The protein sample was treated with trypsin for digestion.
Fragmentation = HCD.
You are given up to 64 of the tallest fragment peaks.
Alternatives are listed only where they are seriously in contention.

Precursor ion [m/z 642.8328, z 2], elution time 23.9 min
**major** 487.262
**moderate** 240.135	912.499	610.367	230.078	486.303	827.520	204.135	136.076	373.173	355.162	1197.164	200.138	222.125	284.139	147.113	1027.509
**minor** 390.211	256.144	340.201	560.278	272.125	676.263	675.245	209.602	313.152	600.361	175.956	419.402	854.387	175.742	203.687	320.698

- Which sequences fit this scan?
  EKDPSQIPWGK
Estimated confidence: secure

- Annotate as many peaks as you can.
  147.113 is y1, 204.135 is y2, 390.211 is y3, 487.262 is y4, 600.361 is y5, 912.499 is y8, 1027.509 is y9, 373.173 is b3, 240.135 is b2-H2O, 355.162 is b3-H2O, 256.144 is PW-CO internal, 284.139 is PW internal, 313.152 is PSQ internal

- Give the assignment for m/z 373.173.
  The ion at m/z 373.173 is b3, corresponding to the first 3 residues (EKD), charge 1+.

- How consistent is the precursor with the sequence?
  Calculation gives m/z 642.8328, hence an error of 0.0 ppm.

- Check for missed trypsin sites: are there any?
  The count is 1, after K2.

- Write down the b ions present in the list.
  b3.